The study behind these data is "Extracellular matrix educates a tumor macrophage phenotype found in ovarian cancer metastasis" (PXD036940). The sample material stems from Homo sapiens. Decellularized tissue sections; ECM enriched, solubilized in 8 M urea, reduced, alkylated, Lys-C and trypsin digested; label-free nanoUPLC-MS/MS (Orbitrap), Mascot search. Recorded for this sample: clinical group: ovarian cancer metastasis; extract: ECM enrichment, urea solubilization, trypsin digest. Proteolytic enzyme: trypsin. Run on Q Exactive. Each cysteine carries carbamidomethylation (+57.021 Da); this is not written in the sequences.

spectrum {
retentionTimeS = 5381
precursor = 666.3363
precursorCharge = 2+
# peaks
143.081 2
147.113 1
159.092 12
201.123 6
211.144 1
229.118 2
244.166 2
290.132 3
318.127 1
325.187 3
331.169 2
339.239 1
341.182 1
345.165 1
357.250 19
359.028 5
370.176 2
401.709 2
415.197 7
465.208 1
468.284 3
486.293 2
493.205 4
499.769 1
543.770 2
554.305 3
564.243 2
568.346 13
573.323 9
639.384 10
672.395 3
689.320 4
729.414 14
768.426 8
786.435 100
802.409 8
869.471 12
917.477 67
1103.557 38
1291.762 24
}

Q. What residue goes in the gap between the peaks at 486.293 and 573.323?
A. The residue matching the gap of 87.030 is serine (S), residue mass 87.032.

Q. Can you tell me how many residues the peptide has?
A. Residue count: 12.

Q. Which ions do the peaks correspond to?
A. [(147.11, "y1 +K"), (357.25, "y3 +PL"), (486.29, "y4 +E"), (573.32, "y5 +S"), (672.40, "y6 +V"), (729.41, "y7 +G"), (786.44, "y8 +G"), (917.48, "y9 +M"), (1103.56, "y10 +W"), (229.12, "b2 +DI"), (415.20, "b3 +W"), (339.24, "y3-18"), (468.28, "y4-18"), (768.43, "y8-18"), (543.77, "y10-17^2+"), (201.12, "a2"), (211.14, "int(PL)"), (290.13, "int(WM-28)"), (318.13, "int(WM)"), (159.09, "imm(W)")]

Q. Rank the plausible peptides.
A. DIWMGGVSEPLK (confidence 99%)

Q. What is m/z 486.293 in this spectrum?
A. The ion at m/z 486.293 is y4, corresponding to the last 4 residues (EPLK), charge 1+.